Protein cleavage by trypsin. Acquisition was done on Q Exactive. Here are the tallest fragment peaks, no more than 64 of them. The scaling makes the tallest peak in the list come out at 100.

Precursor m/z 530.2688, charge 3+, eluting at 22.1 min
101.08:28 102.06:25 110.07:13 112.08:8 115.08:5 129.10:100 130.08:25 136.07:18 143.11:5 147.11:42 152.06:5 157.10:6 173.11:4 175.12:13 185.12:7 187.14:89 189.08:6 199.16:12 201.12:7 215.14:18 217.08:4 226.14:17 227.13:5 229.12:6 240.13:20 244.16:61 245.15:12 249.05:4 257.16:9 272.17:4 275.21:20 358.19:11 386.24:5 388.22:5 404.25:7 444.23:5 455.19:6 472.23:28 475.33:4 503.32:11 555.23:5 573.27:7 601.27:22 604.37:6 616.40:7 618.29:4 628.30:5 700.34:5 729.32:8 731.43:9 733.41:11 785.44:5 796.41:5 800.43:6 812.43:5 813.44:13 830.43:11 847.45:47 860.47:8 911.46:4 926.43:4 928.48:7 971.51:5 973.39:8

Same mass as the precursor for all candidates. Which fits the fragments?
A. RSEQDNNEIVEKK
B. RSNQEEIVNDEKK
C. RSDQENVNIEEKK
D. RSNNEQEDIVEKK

Option D, RSNNEQEDIVEKK. Compare the matched b and y ions: 6 for A, 3 for B, 3 for C and 11 for D.

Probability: 0.99
Matched peaks: 147.11: y1+, 275.21: y2+, 404.25: y3+, 503.32: y4+, 616.40: y5+, 731.43: y6+, 860.47: y7+, 472.23: b4+, 601.27: b5+, 729.32: b6+, 973.39: b8+, 129.10: y1-H2O+, 386.24: y3-H2O+, 971.51: y8-NH3+, 455.19: b4-NH3+, 573.27: a5+, 102.06: Imm-E